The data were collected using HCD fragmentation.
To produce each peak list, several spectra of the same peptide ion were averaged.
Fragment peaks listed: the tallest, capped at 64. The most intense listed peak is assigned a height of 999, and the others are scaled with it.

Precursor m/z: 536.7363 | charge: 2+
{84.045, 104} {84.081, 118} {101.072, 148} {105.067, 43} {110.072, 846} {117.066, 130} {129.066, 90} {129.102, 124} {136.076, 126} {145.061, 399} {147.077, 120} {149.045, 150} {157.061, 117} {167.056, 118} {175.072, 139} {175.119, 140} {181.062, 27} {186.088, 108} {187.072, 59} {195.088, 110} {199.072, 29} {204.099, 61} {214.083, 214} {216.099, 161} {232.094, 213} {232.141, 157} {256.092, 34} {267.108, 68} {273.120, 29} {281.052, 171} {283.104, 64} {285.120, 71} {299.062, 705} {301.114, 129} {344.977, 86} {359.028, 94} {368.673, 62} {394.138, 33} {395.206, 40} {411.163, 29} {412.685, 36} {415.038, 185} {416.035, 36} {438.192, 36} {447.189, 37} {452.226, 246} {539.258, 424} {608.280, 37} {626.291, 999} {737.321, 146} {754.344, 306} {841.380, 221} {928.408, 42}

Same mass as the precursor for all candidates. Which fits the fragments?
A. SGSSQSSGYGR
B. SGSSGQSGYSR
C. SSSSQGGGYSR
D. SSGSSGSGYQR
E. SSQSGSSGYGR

Result: A, SGSSQSSGYGR. b and y ions that find a matching peak: 12 for A, 6 for B, 3 for C, 5 for D and 8 for E.

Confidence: very high
Labelled peaks: 84.045 [Imm-Q-NH3] | 101.072 [Imm-Q] | 117.066 [a2] | 136.076 [Imm-Y] | 145.061 [b2] | 147.077 [internal SS-CO] | 157.061 [internal SS-H2O] | 175.072 [internal SS] | 175.119 [y1] | 204.099 [a3] | 214.083 [b3-H2O] | 216.099 [internal SQ] | 232.094 [b3] | 232.141 [y2] | 301.114 [b4-H2O] | 368.673 [y7-H2O 2+] | 395.206 [y3] | 412.685 [y8-NH3 2+] | 447.189 [b5] | 452.226 [y4] | 539.258 [y5] | 608.280 [y6-H2O] | 626.291 [y6] | 737.321 [y7-NH3] | 754.344 [y7] | 841.380 [y8] | 928.408 [y9]